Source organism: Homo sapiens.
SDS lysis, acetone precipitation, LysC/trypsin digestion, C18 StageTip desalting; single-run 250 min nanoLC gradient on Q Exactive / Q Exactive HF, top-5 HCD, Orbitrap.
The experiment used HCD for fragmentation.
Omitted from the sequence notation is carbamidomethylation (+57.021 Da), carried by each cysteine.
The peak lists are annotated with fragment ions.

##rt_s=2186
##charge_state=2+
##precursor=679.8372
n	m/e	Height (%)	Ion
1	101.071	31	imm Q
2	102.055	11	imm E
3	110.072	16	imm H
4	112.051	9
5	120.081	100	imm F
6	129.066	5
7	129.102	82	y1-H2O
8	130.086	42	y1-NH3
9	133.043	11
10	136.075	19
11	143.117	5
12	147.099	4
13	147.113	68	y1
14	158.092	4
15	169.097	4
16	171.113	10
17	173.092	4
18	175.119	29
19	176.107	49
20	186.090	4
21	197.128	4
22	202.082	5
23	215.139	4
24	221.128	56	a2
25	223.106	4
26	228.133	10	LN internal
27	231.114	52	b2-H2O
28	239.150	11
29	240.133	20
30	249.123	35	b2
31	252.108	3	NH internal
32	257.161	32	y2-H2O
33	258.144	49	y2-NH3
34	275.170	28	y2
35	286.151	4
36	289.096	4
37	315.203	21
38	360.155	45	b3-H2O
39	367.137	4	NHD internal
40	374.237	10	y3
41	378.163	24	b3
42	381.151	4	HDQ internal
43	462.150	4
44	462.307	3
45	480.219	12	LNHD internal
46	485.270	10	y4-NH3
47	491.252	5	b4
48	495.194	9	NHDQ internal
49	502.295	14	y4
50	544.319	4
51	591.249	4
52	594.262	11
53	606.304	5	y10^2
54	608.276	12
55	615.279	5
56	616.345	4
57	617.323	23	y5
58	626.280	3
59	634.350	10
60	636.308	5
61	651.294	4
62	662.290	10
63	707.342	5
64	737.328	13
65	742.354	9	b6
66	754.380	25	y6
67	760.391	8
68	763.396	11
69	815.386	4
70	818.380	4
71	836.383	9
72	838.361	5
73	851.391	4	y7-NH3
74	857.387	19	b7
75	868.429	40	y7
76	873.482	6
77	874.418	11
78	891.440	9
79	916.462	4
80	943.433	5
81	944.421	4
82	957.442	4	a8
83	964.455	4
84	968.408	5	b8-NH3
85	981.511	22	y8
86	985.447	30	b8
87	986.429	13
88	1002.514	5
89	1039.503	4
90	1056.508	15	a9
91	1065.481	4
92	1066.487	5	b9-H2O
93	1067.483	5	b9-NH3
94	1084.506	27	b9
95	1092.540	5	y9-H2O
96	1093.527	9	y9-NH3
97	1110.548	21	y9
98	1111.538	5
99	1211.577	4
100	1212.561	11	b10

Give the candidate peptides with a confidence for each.
FTELNHDQVQK (very high)

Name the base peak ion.
m/z: 120.081 | Ion: imm F | Description: the immonium ion of phenylalanine

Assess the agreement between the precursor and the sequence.
The error is -2.0 ppm relative to the theoretical m/z of 679.8386.

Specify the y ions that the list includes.
y1, y2, y3, y4, y5, y6, y7, y8, y9 and y10.

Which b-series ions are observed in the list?
b2, b3, b4, b6, b7, b8, b9 and b10.